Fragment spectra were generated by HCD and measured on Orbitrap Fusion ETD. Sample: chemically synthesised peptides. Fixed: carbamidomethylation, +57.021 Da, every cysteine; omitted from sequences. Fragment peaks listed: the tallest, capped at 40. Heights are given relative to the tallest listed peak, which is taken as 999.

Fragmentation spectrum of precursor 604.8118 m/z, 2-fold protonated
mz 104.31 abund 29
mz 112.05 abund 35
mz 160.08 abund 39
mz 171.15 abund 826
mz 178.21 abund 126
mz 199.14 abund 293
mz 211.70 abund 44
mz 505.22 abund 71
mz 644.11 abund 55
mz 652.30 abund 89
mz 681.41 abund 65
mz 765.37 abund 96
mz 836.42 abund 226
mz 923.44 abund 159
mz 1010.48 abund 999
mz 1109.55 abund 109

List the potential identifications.
VVSSALFNEDK 0.99

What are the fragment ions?
505.22 is y4, 652.30 is y5, 765.37 is y6, 836.42 is y7, 923.44 is y8, 1010.48 is y9, 1109.55 is y10, 199.14 is b2, 171.15 is a2

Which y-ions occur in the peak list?
y4, y5, y6, y7, y8, y9 and y10.

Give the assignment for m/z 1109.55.
The annotation at m/z 1109.55 is y10, which stands for the last 10 residues (VSSALFNEDK), charge 1+.

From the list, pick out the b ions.
b2.

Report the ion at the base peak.
m/z: 1010.48 | Ion: y9 | Description: the last 9 residues (SSALFNEDK), charge 1+